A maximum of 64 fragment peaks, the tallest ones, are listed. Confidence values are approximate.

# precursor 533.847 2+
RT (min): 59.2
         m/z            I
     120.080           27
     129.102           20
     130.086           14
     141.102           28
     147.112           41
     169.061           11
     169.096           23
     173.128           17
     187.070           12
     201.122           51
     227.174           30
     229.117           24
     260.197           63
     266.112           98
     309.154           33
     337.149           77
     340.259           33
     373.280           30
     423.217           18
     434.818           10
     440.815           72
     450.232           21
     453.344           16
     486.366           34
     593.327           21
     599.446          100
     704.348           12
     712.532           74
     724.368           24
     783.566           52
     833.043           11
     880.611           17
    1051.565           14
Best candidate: EGPALLLILK (confidence 99%)
Modified residues: none | Matched intensity: 77% | Bond coverage: 8 of 9 | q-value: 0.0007 | Protein match: Inositol hexakisphosphate and diphosphoinositol-pentakisphosphate kinase (F46F11.1, P91309) | Position in protein: 505-514 | Taxon: Caenorhabditis elegans | Neutral mass: 1065.679 Da
Peak annotations:
ion	m/z
y1-H2O	129.10
y1-NH3	130.09
internal PA-CO	141.10
y1	147.11
b2-H2O	169.06
internal PA	169.10
b2	187.07
internal LL	227.17
y2	260.20
b3-H2O	266.11
b4-H2O	337.15
internal LLL	340.26
y3	373.28
y8^2+	440.82
b5-H2O	450.23
internal LLLI	453.34
y4	486.37
y5	599.45
y6	712.53
y7	783.57
y8	880.61

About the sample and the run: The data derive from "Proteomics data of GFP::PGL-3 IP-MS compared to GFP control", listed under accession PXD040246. The sample analysed here came from Caenorhabditis elegans. Sample details: material: embryos; treatment: heat stress (26 °C); extract: GFP-Trap immunoprecipitation. Digested with trypsin. Instrument: Orbitrap Exploris 480, HCD.